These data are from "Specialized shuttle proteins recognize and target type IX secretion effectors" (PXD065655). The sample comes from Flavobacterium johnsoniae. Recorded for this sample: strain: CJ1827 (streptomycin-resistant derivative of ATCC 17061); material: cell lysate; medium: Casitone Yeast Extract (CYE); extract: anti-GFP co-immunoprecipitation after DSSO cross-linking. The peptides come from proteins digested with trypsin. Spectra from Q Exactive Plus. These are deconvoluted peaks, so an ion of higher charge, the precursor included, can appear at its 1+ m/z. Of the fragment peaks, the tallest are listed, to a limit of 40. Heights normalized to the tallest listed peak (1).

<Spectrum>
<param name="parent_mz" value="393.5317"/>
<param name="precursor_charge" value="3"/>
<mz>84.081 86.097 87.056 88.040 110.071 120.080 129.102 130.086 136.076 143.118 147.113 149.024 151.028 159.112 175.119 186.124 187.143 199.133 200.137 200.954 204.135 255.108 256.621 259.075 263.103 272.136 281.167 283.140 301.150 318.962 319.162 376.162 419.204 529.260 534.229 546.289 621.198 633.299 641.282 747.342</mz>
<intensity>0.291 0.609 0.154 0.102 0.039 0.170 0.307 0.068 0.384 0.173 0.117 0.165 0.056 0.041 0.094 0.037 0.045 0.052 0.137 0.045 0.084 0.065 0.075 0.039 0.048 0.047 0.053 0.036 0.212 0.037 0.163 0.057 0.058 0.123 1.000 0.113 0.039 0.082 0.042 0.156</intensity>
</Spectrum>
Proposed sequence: DRFDVNIS[Formyl]GK
Chance of being right: 0.90
Modified residues: formylation on S8 | Matched intensity: 71% | Observed mass: 1177.573 Da | Order taken from the database: D1-R2
Fragment ions:
* 84.081 = K-NH3 immonium
* 86.097 = L/I immonium
* 87.056 = N immonium
* 88.040 = a1
* 120.080 = F immonium
* 129.102 = y1-H2O
* 130.086 = y1-NH3
* 147.113 = y1
* 186.124 = y2-H2O
* 204.135 = y2
* 255.108 = b2-NH3
* 263.103 = internal-FD
* 272.136 = b2
* 301.150 = y3-H2O
* 319.162 = y3
* 419.204 = b3
* 529.260 = y5-NH3
* 534.229 = b4
* 546.289 = y5
* 633.299 = b5
* 747.342 = b6